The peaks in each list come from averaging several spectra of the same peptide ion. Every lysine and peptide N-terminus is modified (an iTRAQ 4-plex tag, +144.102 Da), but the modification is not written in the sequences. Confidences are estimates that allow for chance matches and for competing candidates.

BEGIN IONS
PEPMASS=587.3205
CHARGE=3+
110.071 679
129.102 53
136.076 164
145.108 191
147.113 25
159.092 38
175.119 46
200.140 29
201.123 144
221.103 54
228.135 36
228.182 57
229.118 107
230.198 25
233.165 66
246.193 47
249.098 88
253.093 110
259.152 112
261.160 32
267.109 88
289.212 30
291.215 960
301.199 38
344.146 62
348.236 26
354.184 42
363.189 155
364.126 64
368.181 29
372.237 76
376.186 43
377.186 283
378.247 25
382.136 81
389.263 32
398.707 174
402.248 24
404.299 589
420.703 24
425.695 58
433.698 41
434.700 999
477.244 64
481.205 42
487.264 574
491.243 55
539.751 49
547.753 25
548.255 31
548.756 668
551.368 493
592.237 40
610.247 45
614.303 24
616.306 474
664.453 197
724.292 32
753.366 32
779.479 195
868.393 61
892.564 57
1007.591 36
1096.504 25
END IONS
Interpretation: NLDEHDIDIFLK
Conf.: confident
Alternatives: none in contention
PTMs: only the fixed ones
Chemical formula: C74[13C]6H126N18[15N]2O24
Explained intensity: 84%
Bonds covered: 11 of 11
Stretches of unproven order: none
Fragment assignments:
H immonium 110.071
cleaved tag 145.108
int LD-CO 201.123
int LD 229.118
int IF-CO 233.165
int EH-H2O 249.098
int HD 253.093
b1 259.152
int IF 261.160
int EH 267.109
y1 291.215
int DID 344.146
int DEH-H2O 364.126
b5-H2O++ 368.181
b2 372.237
int DIF 376.186
b5++ 377.186
int DEH 382.136
y2 404.299
b6-H2O++ 425.695
b6++ 434.700
int HDID 481.205
b3 487.264
b7++ 491.243
b8-H2O++ 539.751
b8++ 548.756
y3 551.368
b4 616.306
y4 664.453
b5 753.366
y5 779.479
b6 868.393
y6 892.564
y7 1007.591
b8 1096.504

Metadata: In terms of species, the sample is from Plasmodium falciparum. Acquired with HCD fragmentation.